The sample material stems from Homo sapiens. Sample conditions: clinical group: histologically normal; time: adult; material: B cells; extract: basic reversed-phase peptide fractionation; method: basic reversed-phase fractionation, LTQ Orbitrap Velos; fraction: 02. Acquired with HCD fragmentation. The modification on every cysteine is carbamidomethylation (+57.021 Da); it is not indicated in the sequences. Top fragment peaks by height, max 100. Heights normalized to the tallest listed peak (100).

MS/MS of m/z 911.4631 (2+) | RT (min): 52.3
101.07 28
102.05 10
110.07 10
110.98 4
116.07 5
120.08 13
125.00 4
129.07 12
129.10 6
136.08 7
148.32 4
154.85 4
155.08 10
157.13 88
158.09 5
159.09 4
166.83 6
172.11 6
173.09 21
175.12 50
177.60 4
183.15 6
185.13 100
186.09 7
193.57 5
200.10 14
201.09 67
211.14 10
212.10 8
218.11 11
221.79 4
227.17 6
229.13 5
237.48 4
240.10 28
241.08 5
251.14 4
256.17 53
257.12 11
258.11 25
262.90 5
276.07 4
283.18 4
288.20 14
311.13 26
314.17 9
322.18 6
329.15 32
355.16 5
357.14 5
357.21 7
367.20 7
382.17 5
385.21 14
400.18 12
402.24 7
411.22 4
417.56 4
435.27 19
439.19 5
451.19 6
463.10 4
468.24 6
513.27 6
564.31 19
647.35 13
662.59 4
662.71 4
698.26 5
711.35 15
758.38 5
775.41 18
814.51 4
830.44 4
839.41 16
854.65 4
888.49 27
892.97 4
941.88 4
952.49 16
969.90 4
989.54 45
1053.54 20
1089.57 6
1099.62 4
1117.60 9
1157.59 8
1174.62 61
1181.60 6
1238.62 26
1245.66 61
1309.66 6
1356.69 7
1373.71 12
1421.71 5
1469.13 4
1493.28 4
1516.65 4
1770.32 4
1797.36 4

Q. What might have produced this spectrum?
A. ALAEQAGQTLQM(ox)EFLR (very high)

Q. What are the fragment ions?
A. 175.12 y1 +R, 288.20 y2 +L, 435.27 y3 +F, 564.31 y4 +E, 711.35 y5 +M(ox), 839.41 y6 +Q, 952.49 y7 +L, 1053.54 y8 +T, 1181.60 y9 +Q, 1238.62 y10 +G, 1309.66 y11 +A, 185.13 b2 +AL, 256.17 b3 +A, 385.21 b4 +E, 513.27 b5 +Q, 158.09 y1-NH3, 647.35 y5-CH4SO, 775.41 y6-CH4SO, 888.49 y7-CH4SO, 989.54 y8-CH4SO, 1117.60 y9-CH4SO, 1174.62 y10-CH4SO, 1245.66 y11-CH4SO, 1373.71 y12-CH4SO, 367.20 b4-H2O, 157.13 a2, 357.21 a4, 257.12 internal QAG, 311.13 internal AEQ-H2O, 314.17 internal LAE, 329.15 internal AEQ, 400.18 internal AEQA, 101.07 imm. Q, 102.05 imm. E, 120.08 imm. F